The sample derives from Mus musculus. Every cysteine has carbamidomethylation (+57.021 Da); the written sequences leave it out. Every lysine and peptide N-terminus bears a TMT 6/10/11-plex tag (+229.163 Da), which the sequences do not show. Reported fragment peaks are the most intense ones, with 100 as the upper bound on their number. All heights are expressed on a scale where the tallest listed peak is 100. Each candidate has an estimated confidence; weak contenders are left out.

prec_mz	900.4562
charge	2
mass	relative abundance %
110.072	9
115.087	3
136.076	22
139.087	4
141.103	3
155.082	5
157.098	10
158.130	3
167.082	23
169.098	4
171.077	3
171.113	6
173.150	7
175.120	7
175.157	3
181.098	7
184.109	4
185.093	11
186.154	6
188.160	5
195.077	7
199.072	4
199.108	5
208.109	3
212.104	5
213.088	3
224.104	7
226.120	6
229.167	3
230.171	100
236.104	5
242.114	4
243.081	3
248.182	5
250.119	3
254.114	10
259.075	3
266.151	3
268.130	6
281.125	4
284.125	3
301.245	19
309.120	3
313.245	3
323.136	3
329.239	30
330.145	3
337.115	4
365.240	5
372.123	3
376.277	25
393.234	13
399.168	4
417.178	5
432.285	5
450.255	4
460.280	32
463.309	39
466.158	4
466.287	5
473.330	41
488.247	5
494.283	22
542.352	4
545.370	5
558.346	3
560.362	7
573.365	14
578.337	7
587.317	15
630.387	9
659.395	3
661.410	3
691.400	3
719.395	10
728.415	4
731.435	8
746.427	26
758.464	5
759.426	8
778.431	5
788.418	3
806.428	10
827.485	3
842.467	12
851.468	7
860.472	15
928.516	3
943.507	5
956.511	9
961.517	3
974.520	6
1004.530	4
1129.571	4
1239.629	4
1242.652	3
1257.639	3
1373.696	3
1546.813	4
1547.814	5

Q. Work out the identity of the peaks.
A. 376.28: y1 +K, 463.31: y2 +S, 578.34: y3 +D, 746.43: y5 +PA, 860.47: y6 +N, 329.24: b1 +V, 460.28: b2 +M, 573.37: b3 +L, 630.39: b4 +G, 759.43: b5 +E, 728.42: y5-H2O, 943.51: y7-H3PO4, 1129.57: y9-H3PO4, 1242.65: y10-H3PO4, 1373.70: y11-H3PO4, 842.47: b6-H3PO4, 956.51: b7-H3PO4, 1239.63: b10-H3PO4, 301.25: a1, 432.29: a2, 545.37: a3, 731.44: a5, 851.47: parent-H3PO4++, 284.13: PAD internal, 230.17: whole tag

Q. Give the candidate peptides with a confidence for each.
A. VMLGET[+79.9663]NPADSK
Conf.: 0.99

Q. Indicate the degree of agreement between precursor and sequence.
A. The mass error is +2.0 ppm, as the calculated m/z is 900.4544.

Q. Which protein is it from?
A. Nucleoside diphosphate kinase A (Nme1, P15532), residues 89 to 100; it is shared, with other genes numbering 1.

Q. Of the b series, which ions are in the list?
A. b1, b2, b3, b4 and b5.